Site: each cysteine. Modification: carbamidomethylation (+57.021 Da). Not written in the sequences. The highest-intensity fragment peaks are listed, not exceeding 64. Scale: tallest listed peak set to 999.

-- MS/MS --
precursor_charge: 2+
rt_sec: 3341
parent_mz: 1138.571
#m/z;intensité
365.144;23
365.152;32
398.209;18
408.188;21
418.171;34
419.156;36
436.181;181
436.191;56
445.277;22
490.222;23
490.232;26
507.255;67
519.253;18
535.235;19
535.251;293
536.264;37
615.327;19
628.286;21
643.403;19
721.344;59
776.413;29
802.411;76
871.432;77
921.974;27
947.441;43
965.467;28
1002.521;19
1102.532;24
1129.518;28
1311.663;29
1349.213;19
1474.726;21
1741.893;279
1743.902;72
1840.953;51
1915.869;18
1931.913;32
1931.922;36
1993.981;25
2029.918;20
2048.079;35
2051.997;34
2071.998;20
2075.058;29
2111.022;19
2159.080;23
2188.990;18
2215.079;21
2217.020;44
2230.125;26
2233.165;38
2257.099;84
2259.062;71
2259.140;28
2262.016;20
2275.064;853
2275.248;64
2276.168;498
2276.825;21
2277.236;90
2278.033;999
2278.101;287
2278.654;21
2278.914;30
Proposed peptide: SNYAVPGLYFYDNEVVNIAK
Probability: 90%
Molecular formula: C106H154N24O32
Calculated monoisotopic mass: 2275.1161 Da
Cleavages seen: 8 of 19
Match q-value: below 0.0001
Neutral mass: 2275.127 Da
Order not shown by the fragments: S1-N2, P6-L8, F10-E14, N17-K20
Assigned peaks: 445.28 is y4, 643.40 is y6, 1311.66 is y11, 1474.73 is y12, 1741.89 is y15, 871.43 is y15++, 1840.95 is y16, 2075.06 is y18, 365.14 is b3, 436.18 is b4, 535.25 is b5, 802.41 is b8, 965.47 is b9, 418.17 is b4-H2O, 419.16 is b4-NH3, 408.19 is a4, 507.26 is a5

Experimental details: Sample from Chryseobacterium nematophagum. The enzyme used for digestion was trypsin. These spectra were measured on timsTOF HT.